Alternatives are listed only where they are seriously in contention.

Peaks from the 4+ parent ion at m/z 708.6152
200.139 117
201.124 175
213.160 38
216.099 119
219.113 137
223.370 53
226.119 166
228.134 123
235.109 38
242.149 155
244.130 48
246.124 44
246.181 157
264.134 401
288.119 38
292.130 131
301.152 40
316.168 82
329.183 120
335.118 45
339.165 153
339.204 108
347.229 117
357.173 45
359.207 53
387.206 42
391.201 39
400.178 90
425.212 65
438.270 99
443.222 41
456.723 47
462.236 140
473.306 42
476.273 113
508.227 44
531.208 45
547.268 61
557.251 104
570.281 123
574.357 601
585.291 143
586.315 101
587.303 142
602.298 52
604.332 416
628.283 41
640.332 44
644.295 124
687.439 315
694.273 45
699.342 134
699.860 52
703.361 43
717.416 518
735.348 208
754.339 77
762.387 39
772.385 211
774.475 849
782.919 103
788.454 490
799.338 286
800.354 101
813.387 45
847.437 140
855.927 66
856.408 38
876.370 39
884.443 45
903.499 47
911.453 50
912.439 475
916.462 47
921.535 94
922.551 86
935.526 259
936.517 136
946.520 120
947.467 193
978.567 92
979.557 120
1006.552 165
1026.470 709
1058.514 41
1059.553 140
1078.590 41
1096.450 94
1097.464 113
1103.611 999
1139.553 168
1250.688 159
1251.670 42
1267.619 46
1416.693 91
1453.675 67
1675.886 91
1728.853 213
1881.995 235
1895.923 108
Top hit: SFGAH(+57.02)AGNLNLQADKFPAFAIQETVK
Probability: 0.35
Not ruled out: (+57.02)-SFGAHAGNLNLQADKFPAFAIQETVK, 0.25; something unlisted, 0.40
Marked peaks under the best match: 246.181 (y2), 347.229 (y3), 476.273 (y4), 604.332 (y5), 717.416 (y6), 359.207 (y6++), 788.454 (y7), 935.526 (y8), 1006.552 (y9), 1103.611 (y10), 1250.688 (y11), 782.919 (y14++), 903.499 (y16++), 847.437 (y23+++), 235.109 (b2), 292.130 (b3), 557.251 (b5), 628.283 (b6), 799.338 (b8), 400.178 (b8++), 912.439 (b9), 456.723 (b9++), 1026.470 (b10), 1139.553 (b11), 570.281 (b11++), 1267.619 (b12), 1453.675 (b14), 1728.853 (b16), 586.315 (y5-H2O), 587.303 (y5-NH3), 1675.886 (y15-NH3), 855.927 (b16-H2O++), 856.408 (b16-NH3++), 264.134 (a3), 884.443 (a9), 200.139 (NL-CO internal), 201.124 (TV internal), 219.113 (AF internal), 228.134 (NL internal), 242.149 (LQ internal), 244.130 (DK internal), 316.168 (FPA internal), 387.206 (PAFA internal), 391.201 (DKF internal), 443.222 (QADK internal), 462.236 (ADKF internal)

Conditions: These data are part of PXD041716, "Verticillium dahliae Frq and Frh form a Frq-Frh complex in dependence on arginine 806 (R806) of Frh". The sample was obtained from Verticillium dahliae JR2. Recorded for this sample: strain: JR2; material: mycelium; medium: simulated xylem medium; time: 2 days; extract: GFP pull-down eluate. The proteins were cleaved with trypsin. Instrument: Q Exactive HF. Multiply charged fragments may be listed at their singly charged m/z, since the data were charge-deconvoluted.